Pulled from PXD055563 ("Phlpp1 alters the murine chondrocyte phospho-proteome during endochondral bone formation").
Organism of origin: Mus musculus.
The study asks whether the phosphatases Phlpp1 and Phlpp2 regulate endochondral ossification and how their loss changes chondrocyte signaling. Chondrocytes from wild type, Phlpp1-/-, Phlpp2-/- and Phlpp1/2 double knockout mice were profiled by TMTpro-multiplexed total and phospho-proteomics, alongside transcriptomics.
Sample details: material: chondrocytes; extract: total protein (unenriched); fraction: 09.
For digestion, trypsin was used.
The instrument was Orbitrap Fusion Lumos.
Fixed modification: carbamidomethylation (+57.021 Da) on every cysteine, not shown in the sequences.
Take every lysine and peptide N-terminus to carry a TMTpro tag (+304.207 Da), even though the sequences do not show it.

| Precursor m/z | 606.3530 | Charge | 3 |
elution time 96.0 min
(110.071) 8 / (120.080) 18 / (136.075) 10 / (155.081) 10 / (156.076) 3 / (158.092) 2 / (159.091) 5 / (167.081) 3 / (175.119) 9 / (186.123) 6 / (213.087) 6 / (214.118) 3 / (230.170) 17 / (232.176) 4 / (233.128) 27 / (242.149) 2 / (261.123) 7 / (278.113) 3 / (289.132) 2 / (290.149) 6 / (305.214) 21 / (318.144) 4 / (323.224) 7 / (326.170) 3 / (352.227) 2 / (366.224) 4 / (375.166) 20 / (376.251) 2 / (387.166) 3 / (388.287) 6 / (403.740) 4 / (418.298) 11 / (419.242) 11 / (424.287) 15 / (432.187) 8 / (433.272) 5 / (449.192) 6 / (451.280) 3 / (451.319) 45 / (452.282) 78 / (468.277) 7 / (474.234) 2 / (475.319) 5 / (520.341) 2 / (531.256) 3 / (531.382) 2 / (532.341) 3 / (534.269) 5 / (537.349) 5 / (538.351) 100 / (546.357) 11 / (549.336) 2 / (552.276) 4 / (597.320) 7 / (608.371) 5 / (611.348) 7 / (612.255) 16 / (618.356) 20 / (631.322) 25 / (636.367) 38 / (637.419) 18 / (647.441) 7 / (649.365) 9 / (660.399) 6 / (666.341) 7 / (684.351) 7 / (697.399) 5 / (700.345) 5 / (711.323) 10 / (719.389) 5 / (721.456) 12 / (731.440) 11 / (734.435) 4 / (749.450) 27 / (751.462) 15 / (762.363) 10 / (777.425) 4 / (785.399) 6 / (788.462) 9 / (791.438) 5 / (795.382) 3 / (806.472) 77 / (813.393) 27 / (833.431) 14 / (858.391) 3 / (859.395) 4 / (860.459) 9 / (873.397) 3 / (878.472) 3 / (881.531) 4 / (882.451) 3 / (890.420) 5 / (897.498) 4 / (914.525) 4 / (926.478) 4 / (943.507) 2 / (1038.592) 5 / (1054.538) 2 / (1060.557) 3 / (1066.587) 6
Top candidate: FPSLGPYNVSK, confident, 99%
Formula: C73[13C]14H135N15[15N]4O22
Theoretical neutral mass: 1816.0380 Da
Error: -0.5 ppm
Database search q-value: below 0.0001
Protein match: Dehydrogenase/reductase SDR family member 4 (Dhrs4, Q99LB2)
Location: 177-187
Organism: Mus musculus
Stretches of unproven order: none
Assignments: y2 = 538.351, b1 = 452.282, b5 = 806.472, y1 = 451.319, b3 = 636.367, PY-CO internal = 233.128, b4 = 749.450, whole tag = 305.214, PYN internal = 375.166, b3-H2O = 618.356, y3 = 637.419, Imm-F = 120.080, y4 = 751.462, a1 = 424.287, a4 = 721.456, b4-H2O = 731.440, Imm-Y = 136.075, GP internal = 155.081, b5-H2O = 788.462, GPYN internal = 432.187, PY internal = 261.123, NV-CO internal = 186.123, b7 = 1066.587, a3 = 608.371, a7 = 1038.592, y4-NH3 = 734.435, GPY internal = 318.144, y5 = 914.525, y5-NH3 = 897.498, YN internal = 278.113, NV internal = 214.118, PYNV internal = 474.234, y2-H2O = 520.341, b2 = 549.336